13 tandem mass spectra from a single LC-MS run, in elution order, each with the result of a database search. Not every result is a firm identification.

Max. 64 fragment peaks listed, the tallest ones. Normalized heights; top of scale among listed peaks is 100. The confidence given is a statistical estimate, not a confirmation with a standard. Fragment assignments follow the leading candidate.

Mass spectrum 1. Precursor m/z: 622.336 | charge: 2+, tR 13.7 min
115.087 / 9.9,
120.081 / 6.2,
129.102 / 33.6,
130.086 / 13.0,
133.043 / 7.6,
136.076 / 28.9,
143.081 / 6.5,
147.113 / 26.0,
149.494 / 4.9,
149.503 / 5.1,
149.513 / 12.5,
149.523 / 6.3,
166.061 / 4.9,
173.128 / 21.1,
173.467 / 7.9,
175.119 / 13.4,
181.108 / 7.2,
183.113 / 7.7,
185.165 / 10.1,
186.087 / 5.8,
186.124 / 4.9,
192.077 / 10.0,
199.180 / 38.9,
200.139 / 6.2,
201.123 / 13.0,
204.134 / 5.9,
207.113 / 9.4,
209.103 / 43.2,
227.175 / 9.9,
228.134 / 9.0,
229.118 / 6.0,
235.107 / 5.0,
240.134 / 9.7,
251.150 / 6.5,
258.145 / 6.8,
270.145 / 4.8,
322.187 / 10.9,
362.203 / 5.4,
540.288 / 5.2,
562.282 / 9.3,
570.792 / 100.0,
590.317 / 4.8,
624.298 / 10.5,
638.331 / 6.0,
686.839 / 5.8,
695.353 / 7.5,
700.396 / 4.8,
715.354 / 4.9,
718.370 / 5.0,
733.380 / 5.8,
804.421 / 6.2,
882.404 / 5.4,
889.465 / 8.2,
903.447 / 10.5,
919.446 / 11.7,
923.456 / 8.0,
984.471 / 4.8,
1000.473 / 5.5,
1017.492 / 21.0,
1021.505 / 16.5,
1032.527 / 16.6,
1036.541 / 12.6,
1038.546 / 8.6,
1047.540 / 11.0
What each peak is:
199.180  a2
129.102  y1-H2O
147.113  y1
1017.492  y9
130.086  y1-NH3
903.447  y8
227.175  b2
1000.473  y9-NH3
362.203  y3
718.370  y6
590.317  y5
Suggested sequence: IINGQQDLNTK (prob. 0.99)
PTMs: none; Molecular formula: C52H90N16O19; Calculated monoisotopic mass: 1242.6568 Da; Matched intensity: 23%; Bond coverage: 6 of 10; Precursor neutral mass: 1242.657 Da

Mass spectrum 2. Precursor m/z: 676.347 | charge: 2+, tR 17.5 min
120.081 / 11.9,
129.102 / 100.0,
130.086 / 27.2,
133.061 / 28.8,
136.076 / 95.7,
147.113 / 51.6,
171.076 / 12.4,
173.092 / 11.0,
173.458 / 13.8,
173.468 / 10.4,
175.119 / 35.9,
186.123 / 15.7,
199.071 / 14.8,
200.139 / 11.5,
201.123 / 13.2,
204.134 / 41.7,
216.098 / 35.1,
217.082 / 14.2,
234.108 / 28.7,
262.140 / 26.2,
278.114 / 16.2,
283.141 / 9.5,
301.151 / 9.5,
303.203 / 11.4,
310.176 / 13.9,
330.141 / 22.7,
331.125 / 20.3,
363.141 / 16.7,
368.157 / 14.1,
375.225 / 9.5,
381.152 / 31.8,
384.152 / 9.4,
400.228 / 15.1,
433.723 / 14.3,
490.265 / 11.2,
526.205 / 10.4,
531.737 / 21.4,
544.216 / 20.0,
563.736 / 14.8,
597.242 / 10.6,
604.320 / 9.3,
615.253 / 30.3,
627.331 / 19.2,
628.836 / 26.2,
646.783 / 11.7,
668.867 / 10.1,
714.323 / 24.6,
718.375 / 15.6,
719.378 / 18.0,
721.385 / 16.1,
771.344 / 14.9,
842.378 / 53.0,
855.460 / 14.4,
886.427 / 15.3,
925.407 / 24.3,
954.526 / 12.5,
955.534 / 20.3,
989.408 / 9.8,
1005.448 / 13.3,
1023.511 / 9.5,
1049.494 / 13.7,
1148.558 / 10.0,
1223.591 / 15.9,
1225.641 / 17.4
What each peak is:
129.102  y1-H2O
136.076  immonium Y
147.113  y1
204.134  y2
130.086  y1-NH3
1223.591  y12
186.123  y2-H2O
886.427  b9
1049.494  b10
200.139  b2
303.203  y3
1148.558  b11
1023.511  y10
Suggested sequence: KAEGTDIGNYVGK (prob. 0.99)
PTMs: none; Molecular formula: C58H94N16O21; Calculated monoisotopic mass: 1350.6779 Da; Matched intensity: 32%; Bond coverage: 7 of 12; Precursor neutral mass: 1350.679 Da

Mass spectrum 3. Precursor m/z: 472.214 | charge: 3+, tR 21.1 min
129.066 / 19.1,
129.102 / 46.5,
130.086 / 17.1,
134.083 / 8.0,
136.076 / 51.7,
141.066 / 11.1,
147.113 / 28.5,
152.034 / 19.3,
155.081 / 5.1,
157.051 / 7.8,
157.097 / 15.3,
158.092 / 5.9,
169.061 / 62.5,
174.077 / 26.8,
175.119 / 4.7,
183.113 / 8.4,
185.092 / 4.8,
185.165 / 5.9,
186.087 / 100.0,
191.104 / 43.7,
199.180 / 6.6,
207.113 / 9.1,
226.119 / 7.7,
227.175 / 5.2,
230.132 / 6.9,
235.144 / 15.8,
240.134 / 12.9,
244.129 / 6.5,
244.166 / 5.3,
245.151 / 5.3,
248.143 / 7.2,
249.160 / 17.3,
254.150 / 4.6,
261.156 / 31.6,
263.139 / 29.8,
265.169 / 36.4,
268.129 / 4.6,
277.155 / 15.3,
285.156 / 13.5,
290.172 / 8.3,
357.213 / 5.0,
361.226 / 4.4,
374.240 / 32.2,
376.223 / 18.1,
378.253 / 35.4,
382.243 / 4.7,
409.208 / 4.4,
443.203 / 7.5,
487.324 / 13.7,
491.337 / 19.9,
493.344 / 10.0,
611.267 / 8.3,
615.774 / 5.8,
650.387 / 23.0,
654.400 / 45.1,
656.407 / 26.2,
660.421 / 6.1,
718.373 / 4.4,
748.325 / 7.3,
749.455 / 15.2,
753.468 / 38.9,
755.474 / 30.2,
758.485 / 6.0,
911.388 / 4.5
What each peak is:
136.076  immonium Y
129.102  y1-H2O
147.113  y1
130.086  y1-NH3
157.097  a2
611.267  y5
443.203  y11+++
748.325  y6
244.129  y2-H2O
615.774  y10++
185.092  b2
911.388  y7
409.208  y3
Suggested sequence: SPGVYYHSDFDK (prob. 0.90)
PTMs: none; Molecular formula: C65H87N15O21; Calculated monoisotopic mass: 1413.6201 Da; Matched intensity: 19%; Bond coverage: 7 of 11; Precursor neutral mass: 1413.620 Da

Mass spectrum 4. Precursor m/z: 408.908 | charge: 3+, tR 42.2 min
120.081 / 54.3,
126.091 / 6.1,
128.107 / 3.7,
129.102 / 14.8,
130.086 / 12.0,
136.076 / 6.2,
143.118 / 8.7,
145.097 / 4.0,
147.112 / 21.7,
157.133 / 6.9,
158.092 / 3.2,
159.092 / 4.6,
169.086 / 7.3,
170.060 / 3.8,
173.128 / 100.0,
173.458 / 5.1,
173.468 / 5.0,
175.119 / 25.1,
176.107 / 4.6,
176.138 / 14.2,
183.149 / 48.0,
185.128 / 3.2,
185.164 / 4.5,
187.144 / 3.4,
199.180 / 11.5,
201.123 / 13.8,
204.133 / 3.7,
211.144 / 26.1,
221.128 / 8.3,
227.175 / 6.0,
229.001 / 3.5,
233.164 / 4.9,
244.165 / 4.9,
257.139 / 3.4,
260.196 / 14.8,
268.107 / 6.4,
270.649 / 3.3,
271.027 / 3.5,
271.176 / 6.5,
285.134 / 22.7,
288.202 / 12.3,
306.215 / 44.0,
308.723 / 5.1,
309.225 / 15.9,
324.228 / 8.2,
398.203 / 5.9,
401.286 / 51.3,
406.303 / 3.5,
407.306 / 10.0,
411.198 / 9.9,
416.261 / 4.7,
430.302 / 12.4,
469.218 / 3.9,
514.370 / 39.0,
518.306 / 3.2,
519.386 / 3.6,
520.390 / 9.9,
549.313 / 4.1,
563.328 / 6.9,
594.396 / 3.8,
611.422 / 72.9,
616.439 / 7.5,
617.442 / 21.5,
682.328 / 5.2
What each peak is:
120.081  immonium F
285.134  b2
147.112  y1
129.102  y1-H2O
260.196  y2
430.302  y4
130.086  y1-NH3
682.328  b6
469.218  b4
187.144  y3++
257.139  a2
Suggested sequence: FHPSVNLGIIK (prob. 0.99)
PTMs: none; Molecular formula: C58H93N15O14; Calculated monoisotopic mass: 1223.7026 Da; Matched intensity: 19%; Bond coverage: 7 of 10; Precursor neutral mass: 1223.702 Da

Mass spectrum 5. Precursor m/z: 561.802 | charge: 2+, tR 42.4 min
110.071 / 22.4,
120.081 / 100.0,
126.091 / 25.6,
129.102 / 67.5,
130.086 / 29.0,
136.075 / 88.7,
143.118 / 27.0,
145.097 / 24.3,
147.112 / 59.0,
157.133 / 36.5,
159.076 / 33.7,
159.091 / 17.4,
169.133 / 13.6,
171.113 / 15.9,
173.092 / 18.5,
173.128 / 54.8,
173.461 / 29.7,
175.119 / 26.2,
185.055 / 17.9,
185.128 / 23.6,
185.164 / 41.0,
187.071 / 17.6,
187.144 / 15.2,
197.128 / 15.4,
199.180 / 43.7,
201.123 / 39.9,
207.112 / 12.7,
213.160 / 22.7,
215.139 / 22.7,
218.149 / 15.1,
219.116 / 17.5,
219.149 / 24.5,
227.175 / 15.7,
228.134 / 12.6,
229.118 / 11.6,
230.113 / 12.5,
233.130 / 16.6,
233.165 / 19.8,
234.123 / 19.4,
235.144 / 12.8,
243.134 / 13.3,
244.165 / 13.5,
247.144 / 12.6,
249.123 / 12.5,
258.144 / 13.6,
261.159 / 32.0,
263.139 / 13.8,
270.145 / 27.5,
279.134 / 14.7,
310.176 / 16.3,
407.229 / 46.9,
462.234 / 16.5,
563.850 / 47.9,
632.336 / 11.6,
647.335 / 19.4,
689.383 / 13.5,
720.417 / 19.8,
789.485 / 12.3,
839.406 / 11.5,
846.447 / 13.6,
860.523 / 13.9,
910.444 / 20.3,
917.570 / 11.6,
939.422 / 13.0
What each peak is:
120.081  immonium F
185.164  a2
175.119  y1
213.160  b2
910.444  y8
846.447  y8-CH4SO
839.406  y7
Suggested sequence: VLAAM[Oxidation]FEGLR (prob. 0.90)
PTMs: oxidation on M5; Molecular formula: C50H83N13O14S; Calculated monoisotopic mass: 1121.5903 Da; Matched intensity: 15%; Bond coverage: 3 of 9; Precursor neutral mass: 1121.589 Da

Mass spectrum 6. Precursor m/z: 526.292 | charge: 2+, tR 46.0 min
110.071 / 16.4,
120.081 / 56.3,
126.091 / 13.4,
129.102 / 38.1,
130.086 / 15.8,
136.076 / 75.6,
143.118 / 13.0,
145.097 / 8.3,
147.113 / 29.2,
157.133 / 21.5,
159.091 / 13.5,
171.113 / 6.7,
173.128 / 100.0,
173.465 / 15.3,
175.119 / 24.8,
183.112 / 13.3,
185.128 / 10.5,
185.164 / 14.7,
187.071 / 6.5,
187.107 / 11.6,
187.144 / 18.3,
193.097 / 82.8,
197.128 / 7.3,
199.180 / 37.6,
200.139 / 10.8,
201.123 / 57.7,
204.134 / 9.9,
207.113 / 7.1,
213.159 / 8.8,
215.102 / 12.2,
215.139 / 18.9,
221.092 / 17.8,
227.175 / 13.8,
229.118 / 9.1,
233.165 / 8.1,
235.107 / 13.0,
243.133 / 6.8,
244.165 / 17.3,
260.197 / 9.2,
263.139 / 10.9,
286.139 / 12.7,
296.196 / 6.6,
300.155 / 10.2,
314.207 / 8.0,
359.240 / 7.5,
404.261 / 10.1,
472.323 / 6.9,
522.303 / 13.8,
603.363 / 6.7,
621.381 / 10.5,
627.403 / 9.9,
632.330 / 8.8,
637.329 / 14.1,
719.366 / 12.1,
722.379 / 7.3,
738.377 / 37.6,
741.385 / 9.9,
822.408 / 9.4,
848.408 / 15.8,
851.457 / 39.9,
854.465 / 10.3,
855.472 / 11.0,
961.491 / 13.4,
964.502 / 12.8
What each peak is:
173.128  a2
136.076  immonium Y
201.123  b2
851.457  y7
738.377  y6
175.119  y1
637.329  y5
522.303  y4
183.112  b2-H2O
314.207  b3
296.196  b3-H2O
Suggested sequence: SLITDIYAR (prob. 0.98)
PTMs: none; Molecular formula: C47H78N12O15; Calculated monoisotopic mass: 1050.5710 Da; Matched intensity: 33%; Bond coverage: 5 of 8; Precursor neutral mass: 1050.569 Da

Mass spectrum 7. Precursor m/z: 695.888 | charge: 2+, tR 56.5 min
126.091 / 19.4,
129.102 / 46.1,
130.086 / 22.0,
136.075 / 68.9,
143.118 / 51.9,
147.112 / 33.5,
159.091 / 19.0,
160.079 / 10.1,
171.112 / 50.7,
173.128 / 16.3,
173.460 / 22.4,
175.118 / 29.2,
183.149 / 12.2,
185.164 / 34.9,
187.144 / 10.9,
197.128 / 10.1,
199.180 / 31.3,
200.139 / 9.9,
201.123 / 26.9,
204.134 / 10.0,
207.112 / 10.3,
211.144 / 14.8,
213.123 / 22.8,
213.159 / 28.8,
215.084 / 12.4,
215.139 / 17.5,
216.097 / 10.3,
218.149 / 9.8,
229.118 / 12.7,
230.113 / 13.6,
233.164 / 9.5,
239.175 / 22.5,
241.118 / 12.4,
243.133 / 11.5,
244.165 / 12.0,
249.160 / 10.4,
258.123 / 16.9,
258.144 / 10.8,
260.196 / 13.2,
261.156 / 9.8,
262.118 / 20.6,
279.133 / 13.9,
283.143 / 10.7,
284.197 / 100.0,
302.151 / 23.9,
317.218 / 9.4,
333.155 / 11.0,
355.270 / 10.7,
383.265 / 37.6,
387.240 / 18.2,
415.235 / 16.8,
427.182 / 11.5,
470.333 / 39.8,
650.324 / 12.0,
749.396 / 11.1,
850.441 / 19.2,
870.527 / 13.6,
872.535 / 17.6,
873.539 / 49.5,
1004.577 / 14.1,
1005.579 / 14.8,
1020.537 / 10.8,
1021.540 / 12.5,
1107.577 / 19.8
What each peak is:
284.197  b3
143.118  a2
171.112  b2
175.118  y1
1107.577  y10
850.441  y7
1021.540  y9 13C
650.324  y5
749.396  y6
1020.537  y9
258.144  LSG internal
Suggested sequence: VALSGLTVAEQFR (prob. 0.99)
PTMs: none; Molecular formula: C62H103N17O19; Calculated monoisotopic mass: 1389.7616 Da; Matched intensity: 25%; Bond coverage: 7 of 12; Precursor neutral mass: 1389.761 Da

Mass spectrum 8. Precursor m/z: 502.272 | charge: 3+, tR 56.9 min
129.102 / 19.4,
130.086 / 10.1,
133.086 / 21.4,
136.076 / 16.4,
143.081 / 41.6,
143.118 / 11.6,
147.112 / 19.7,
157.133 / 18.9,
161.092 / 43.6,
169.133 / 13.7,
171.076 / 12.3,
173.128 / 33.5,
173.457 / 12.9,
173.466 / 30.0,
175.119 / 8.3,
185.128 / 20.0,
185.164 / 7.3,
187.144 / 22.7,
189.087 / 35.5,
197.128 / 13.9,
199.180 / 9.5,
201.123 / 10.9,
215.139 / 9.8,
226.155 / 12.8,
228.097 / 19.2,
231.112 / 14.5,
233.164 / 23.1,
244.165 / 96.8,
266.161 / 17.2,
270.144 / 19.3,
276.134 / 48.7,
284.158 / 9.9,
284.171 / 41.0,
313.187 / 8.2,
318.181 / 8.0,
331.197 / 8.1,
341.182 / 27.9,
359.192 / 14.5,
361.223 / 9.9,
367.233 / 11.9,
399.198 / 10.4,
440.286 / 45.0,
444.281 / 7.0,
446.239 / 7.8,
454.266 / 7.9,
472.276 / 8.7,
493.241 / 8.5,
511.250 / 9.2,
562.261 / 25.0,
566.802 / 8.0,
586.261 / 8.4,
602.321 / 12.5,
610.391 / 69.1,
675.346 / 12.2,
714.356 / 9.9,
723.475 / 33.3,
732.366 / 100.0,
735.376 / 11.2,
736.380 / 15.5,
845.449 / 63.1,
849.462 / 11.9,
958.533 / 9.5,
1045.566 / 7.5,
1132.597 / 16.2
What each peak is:
732.366  y6
845.449  y7
161.092  a2
284.171  y2
189.087  b2
562.261  y4
147.112  y1
129.102  y1-H2O
266.161  y2-H2O
136.076  immonium Y
1132.597  y10
359.192  IASS internal
602.321  y11++
171.076  b2-H2O
675.346  y5
399.198  y3
130.086  y1-NH3
284.158  b3-H2O
714.356  y6-H2O
958.533  y8
566.802  y10++
1045.566  y9
Suggested sequence: STIASSIIGLYDHK (prob. 0.99)
PTMs: none; Molecular formula: C67H109N17O22; Calculated monoisotopic mass: 1503.7933 Da; Matched intensity: 38%; Bond coverage: 12 of 13; Precursor neutral mass: 1503.794 Da

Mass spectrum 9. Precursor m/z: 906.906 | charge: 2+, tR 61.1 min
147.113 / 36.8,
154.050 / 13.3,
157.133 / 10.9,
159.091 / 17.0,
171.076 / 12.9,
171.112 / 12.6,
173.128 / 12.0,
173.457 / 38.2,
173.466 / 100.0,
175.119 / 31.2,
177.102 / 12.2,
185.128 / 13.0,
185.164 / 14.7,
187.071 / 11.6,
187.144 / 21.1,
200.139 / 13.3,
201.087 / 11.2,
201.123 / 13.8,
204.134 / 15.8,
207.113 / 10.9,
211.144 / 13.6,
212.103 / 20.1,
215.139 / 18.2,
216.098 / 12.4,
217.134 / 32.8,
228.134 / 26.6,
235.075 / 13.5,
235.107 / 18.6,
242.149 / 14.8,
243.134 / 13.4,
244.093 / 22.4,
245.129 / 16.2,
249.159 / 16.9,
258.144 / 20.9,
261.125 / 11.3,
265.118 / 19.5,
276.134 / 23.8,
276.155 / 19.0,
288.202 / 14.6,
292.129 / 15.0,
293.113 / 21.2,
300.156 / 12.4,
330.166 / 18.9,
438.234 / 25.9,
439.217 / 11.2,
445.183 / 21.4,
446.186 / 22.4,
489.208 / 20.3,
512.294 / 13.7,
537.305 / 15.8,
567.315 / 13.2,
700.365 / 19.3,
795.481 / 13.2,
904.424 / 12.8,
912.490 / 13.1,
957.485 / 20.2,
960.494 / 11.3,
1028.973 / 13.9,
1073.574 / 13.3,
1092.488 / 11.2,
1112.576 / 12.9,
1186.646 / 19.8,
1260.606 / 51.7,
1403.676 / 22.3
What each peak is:
1260.606  y10
147.113  y1
438.234  y4
489.208  b6-CH4SO
700.365  y6
159.091  immonium W
537.305  y5
201.123  y2-NH3
235.075  b2
200.139  y2-H2O
171.076  b2-CH4SO
Suggested sequence: SM[Oxidation]GGGFPNWYYVGYAK (prob. 0.90)
PTMs: oxidation on M2; Molecular formula: C86H113N19O23S; Calculated monoisotopic mass: 1811.7977 Da; Matched intensity: 20%; Bond coverage: 6 of 15; Precursor neutral mass: 1811.797 Da

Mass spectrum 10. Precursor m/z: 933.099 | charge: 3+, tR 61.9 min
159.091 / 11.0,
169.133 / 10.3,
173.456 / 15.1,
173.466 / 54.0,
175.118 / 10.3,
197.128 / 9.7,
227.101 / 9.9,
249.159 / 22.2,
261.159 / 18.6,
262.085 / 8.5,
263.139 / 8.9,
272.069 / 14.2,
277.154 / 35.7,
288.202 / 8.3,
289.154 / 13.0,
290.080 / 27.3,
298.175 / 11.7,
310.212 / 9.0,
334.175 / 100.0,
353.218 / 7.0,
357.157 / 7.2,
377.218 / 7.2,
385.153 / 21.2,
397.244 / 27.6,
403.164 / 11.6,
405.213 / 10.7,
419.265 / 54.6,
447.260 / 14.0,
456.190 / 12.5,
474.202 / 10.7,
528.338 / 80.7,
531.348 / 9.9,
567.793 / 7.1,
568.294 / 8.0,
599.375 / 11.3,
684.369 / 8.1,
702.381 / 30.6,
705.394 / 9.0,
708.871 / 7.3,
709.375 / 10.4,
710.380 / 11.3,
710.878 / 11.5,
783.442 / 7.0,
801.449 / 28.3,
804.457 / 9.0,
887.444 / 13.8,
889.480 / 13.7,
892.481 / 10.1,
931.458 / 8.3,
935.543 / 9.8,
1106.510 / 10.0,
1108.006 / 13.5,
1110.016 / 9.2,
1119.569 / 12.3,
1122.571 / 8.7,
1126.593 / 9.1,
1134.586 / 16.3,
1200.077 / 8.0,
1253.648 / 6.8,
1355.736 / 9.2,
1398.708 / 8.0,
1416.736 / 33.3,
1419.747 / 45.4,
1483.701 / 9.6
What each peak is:
290.080  b2
385.153  b3-H2O
272.069  b2-H2O
887.444  y8
456.190  b4-H2O
403.164  b3
474.202  b4
262.085  a2
Suggested sequence: EC[Carbamidomethyl]IALGYSSVM[Oxidation]FDGHNLPTDENLAK (prob. 0.60)
Precursor neutral mass: 2796.275 Da

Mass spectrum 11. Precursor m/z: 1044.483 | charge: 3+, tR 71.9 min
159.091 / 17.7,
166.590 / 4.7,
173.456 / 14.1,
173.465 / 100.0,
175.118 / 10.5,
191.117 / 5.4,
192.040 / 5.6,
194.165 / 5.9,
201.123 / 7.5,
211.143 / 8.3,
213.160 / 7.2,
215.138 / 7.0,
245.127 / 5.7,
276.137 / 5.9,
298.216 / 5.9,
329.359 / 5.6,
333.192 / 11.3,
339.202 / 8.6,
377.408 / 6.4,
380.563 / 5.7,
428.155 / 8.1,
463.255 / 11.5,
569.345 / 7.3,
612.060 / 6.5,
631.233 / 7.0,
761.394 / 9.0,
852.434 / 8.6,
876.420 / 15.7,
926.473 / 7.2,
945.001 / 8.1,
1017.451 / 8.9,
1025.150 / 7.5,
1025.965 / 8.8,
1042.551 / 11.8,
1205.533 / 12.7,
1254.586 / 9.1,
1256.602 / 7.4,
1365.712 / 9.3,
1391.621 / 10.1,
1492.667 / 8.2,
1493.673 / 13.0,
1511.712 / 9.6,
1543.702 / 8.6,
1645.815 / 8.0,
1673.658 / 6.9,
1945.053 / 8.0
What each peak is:
159.091  immonium W
876.420  y8
1493.673  y13 13C
1205.533  y11
333.192  y2
1391.621  y12
1511.712  b15
1254.586  b13
761.394  y7
1492.667  y13
213.160  b2
Suggested sequence: VLDVTHGSTEAGSWAQTWDDVDGGSQVWK (prob. 0.90)
PTMs: none; Molecular formula: C137H199N37O48; Calculated monoisotopic mass: 3130.4268 Da; Matched intensity: 25%; Bond coverage: 9 of 28; Precursor neutral mass: 3130.427 Da

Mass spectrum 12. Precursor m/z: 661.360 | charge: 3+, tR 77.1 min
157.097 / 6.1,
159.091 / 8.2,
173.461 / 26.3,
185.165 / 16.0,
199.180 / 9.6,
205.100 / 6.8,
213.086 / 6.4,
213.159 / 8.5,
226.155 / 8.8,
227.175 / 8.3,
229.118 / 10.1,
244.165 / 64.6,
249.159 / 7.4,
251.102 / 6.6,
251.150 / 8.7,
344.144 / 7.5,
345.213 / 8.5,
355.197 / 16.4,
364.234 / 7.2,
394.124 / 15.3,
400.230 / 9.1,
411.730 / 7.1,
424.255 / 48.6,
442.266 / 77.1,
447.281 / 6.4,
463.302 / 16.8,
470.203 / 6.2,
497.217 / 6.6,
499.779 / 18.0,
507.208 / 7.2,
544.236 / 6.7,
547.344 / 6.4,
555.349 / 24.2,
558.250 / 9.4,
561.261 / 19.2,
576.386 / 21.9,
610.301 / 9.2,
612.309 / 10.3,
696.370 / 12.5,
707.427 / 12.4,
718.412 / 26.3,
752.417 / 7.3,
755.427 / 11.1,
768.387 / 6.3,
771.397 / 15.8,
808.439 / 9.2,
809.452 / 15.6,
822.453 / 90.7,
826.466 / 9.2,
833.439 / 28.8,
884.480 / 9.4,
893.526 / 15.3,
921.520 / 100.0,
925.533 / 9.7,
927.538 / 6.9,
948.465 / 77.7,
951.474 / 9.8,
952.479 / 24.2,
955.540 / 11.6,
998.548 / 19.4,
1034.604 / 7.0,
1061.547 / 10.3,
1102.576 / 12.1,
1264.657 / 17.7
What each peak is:
921.520  b8
822.453  b7
948.465  y8
442.266  y4
244.165  y2
424.255  y4-H2O
833.439  y7
718.412  y6
555.349  y5
576.386  b5
1264.657  b11
463.302  b4
185.165  a2
394.124  DDY internal
893.526  a8
707.427  b6
1061.547  y9
229.118  ID internal
199.180  IL-CO internal
226.155  y2-H2O
251.150  LH internal
213.159  b2
345.213  y3
227.175  IL internal
344.144  IDD internal
507.208  IDDY internal
364.234  ILH internal
411.730  b7++
1034.604  b9
497.217  HLMD internal
Suggested sequence: VILHLMDVIDDYIPTPK (prob. 0.99)
PTMs: none; Molecular formula: C92H148N20O26S; Calculated monoisotopic mass: 1981.0594 Da; Matched intensity: 67%; Bond coverage: 13 of 16; Precursor neutral mass: 1981.058 Da

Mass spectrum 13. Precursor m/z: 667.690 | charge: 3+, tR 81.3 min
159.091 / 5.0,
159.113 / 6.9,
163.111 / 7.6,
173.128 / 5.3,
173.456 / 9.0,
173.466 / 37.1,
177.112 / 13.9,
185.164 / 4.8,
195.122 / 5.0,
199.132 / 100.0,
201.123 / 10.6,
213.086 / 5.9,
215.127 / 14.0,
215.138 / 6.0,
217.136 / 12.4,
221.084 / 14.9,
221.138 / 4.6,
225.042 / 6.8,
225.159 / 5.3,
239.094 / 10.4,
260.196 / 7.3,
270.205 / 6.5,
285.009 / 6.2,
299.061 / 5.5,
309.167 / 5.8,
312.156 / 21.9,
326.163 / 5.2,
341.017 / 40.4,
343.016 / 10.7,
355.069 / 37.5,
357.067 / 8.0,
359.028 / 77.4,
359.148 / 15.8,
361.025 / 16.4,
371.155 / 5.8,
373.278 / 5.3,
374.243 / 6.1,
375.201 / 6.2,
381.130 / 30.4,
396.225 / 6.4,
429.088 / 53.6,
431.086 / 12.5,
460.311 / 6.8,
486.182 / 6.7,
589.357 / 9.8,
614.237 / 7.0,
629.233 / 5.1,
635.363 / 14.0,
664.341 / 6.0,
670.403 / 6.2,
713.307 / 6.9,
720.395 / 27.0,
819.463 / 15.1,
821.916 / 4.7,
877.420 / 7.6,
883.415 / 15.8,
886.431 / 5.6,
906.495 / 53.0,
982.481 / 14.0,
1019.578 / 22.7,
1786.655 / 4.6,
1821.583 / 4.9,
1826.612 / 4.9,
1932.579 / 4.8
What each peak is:
906.495  y8
720.395  y6
1019.578  y9
883.415  b9
819.463  y7
982.481  b10
589.357  y5
260.196  y2
460.311  y4
373.278  y3
Suggested sequence: LGVPDASDQVISVMESLIK (prob. 0.99)
PTMs: none; Molecular formula: C87H149N21O30S; Calculated monoisotopic mass: 2000.0500 Da; Matched intensity: 19%; Bond coverage: 9 of 18; Precursor neutral mass: 2000.048 Da

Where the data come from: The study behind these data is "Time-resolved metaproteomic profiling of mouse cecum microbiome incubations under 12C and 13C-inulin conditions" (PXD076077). The peptides result from digestion with trypsin. Measured on Orbitrap Fusion (HCD).